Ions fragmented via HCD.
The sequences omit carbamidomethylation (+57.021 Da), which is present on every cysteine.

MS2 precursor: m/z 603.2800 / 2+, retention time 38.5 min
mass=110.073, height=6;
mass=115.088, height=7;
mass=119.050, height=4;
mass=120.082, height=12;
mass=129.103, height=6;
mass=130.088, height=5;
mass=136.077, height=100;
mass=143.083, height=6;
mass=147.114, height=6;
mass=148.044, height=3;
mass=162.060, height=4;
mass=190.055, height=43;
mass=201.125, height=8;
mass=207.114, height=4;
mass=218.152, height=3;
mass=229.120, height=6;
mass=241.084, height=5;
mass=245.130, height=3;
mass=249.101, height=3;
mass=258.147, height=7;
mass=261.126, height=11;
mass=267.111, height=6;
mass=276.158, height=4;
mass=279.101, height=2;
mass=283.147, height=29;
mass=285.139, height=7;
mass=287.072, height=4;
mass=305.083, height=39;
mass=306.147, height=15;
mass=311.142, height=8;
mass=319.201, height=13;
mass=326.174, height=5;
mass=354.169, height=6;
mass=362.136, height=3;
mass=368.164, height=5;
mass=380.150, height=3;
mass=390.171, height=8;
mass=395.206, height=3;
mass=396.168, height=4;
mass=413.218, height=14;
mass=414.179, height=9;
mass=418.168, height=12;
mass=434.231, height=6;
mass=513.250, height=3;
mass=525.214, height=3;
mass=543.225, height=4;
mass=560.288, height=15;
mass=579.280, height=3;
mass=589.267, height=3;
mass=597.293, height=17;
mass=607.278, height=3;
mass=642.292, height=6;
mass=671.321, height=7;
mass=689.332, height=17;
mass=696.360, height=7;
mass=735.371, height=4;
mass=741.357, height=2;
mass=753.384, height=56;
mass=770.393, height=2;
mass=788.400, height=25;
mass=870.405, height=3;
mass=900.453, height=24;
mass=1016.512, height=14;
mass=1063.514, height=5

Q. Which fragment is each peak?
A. [(147.11, "y1 +K"), (276.16, "y2 +E"), (413.22, "y3 +H"), (560.29, "y4 +F"), (689.33, "y5 +E"), (788.40, "y6 +V"), (1016.51, "y8 +DL"), (190.06, "b1 +[Acetyl]-M[Oxidation]"), (305.08, "b2 +D"), (418.17, "b3 +L"), (129.10, "y1-18"), (130.09, "y1-17"), (258.15, "y2-18"), (395.21, "y3-18"), (671.32, "y5-18"), (770.39, "y6-18"), (241.08, "b2-64"), (287.07, "b2-18"), (354.17, "b3-64"), (162.06, "a1"), (390.17, "a3"), (396.17, "int(EFH-18)"), (414.18, "int(EFH)"), (513.25, "int(VEFH)"), (543.23, "int(EFHE)"), (110.07, "imm. H"), (120.08, "imm. F")]

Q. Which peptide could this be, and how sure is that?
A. [Acetyl]-M[Oxidation]DLVEFHEK (0.90)

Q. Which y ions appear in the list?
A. y1, y2, y3, y4, y5, y6 and y8.